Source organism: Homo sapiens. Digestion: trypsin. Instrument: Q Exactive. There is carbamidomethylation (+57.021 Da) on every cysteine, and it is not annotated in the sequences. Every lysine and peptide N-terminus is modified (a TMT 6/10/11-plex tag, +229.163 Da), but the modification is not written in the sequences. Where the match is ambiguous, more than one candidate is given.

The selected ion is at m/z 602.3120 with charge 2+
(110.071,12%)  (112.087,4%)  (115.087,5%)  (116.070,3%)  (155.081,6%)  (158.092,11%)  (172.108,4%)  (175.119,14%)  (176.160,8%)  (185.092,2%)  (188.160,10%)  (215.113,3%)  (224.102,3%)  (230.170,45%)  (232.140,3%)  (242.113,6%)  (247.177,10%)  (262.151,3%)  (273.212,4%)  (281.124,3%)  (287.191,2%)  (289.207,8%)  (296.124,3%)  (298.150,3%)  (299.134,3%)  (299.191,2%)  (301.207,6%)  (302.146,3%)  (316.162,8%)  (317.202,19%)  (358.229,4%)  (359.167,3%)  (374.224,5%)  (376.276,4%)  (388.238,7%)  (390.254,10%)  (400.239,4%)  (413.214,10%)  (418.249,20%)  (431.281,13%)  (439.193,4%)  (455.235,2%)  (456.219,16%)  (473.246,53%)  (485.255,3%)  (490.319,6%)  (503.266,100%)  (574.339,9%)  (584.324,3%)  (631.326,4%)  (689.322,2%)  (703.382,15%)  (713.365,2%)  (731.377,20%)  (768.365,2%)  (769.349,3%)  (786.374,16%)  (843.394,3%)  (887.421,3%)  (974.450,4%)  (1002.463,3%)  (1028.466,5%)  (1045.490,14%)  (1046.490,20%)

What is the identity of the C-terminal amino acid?
It is arginine (R).

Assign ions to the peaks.
y1 +R 175.119 | y2 +G 232.140 | y5 +PGS 473.246 | y7 +SE 689.322 | y8 +P 786.374 | y9 +T 887.421 | b1 +S 317.202 | b2 +T 418.249 | b5 +PSE 731.377 | y1-NH3 158.092 | y2-NH3 215.113 | y3-NH3 302.146 | y4-NH3 359.167 | y5-H2O 455.235 | y5-NH3 456.219 | y8-H2O 768.365 | y8-NH3 769.349 | b2-H2O 400.239 | b4-H2O 584.324 | b5-H2O 713.365 | a1 289.207 | a2 390.254 | a5 703.382 | internal-PGS-H2O 224.102 | internal-PGS 242.113 | internal-PGSG 299.134 | R-NH3 immonium 112.087 | intact tag 230.170

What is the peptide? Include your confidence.
1) STPSEPGSGR: 99%

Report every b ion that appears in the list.
b1, b2 and b5.

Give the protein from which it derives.
Hepatoma-derived growth factor (HDGF, P51858), residues 199 to 208.

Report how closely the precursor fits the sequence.
m/z calculated: 602.3120. Resulting error: 0.0 ppm.